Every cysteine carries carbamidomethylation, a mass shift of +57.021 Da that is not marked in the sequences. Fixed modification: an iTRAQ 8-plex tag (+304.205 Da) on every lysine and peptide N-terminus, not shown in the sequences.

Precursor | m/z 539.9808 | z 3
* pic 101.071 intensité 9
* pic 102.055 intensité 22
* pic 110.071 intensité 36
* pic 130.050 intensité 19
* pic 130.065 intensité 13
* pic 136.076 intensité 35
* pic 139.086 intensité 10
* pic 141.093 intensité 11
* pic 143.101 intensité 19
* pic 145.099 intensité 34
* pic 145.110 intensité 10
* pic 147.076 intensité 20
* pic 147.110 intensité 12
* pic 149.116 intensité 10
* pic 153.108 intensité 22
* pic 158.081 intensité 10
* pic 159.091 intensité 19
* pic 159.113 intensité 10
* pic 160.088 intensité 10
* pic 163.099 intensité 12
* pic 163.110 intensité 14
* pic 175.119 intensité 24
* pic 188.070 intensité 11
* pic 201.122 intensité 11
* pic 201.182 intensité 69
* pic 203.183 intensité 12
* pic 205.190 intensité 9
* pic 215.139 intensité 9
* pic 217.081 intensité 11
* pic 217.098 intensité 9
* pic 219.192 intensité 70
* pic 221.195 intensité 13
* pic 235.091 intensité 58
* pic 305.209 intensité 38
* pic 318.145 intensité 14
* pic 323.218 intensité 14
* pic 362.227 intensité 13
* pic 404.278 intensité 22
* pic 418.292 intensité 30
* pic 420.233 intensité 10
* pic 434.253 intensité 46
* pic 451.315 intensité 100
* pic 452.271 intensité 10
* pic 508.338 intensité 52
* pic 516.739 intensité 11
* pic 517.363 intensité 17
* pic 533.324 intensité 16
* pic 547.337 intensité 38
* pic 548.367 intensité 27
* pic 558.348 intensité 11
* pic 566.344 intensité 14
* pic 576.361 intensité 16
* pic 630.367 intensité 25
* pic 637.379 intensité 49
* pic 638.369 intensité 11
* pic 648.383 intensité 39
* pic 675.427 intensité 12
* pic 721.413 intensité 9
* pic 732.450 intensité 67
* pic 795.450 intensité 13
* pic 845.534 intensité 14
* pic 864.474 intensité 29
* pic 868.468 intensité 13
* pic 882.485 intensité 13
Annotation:
451.315 y1 +K
508.338 y2 +G
637.379 y3 +E
434.253 b1 +E
547.337 b2 +I
648.383 b3 +T
795.450 b4 +F
882.485 b5 +S
630.367 b3-H2O
864.474 b5-H2O
102.055 E immonium
305.209 tag ion
Possible sequences:
#1 EITFSVEGK | 99%
PTMs: only the fixed ones
Elemental formula: C59[13C]14H120N16[15N]2O22
Precursor error: -1.8 ppm
Backbone bonds with an ion: 8 of 8
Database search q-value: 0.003

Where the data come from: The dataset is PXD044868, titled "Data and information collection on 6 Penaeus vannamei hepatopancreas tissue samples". The sample was prepared from Penaeus vannamei. Conditions of this sample: material: hepatopancreas; treatment: white spot syndrome virus infection; time: 12 h post infection. The protease used was trypsin. The peptides were measured on Q Exactive HF.